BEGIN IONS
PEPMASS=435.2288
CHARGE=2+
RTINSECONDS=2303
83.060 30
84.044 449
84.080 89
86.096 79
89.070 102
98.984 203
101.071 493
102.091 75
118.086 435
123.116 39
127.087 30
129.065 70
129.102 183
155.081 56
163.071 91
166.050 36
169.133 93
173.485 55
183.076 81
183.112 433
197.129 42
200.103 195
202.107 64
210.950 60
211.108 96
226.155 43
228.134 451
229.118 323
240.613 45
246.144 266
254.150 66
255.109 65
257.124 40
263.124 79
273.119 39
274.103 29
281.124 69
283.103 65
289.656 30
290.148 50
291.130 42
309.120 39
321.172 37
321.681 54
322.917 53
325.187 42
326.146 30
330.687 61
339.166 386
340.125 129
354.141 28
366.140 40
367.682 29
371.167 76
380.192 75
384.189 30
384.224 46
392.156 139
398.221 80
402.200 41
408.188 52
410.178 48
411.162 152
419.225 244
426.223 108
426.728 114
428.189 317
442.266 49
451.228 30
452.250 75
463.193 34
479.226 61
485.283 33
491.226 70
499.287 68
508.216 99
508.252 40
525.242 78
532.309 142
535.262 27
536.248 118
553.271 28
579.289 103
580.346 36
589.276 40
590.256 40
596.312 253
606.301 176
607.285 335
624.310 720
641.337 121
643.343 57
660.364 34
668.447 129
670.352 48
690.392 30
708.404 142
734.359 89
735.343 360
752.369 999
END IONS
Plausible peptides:
  AQGNGPVQV 98%
Mods: none
Monoisotopic mass: 868.4403 Da
Bond coverage: 7 of 8
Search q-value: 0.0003
From protein: Nuclear respiratory factor 1 (NRF1, Q16656)
Ions assigned:
752.369  b8
624.310  b7
101.071  imm. Q
228.134  y2-H2O
84.044  imm. Q-NH3
118.086  y1
735.343  b8-NH3
607.285  b7-NH3
229.118  y2-NH3
428.189  b5
246.144  y2
596.312  a7
200.103  b2
606.301  b7-H2O
411.162  b5-NH3
426.728  prec-H2O 2+ isotope
426.223  prec-H2O 2+
508.216  b6-NH3
169.133  int(PV-CO)
734.359  b8-H2O
183.076  b2-NH3
525.242  b6
371.167  b4
499.287  y5
254.150  int(GPV)
155.081  int(GP)
442.266  y4
410.178  b5-H2O
670.352  y7
325.187  int(PVQ)
197.129  int(PV)
257.124  b3
326.146  int(GNGP)
127.087  int(GP-CO)
354.141  b4-NH3

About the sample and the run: The sample material stems from Homo sapiens. The sample: run type: fraction series; strain: SK-N-MC expressing HLA-A*02:01; material: cells; health: Ewing sarcoma; treatment: untreated; extract: HLA class I peptides (bb7.2 immunoprecipitation); fraction: 10. No enzymatic digestion preceded the measurement of these peptides. Analysis was carried out on Orbitrap Fusion.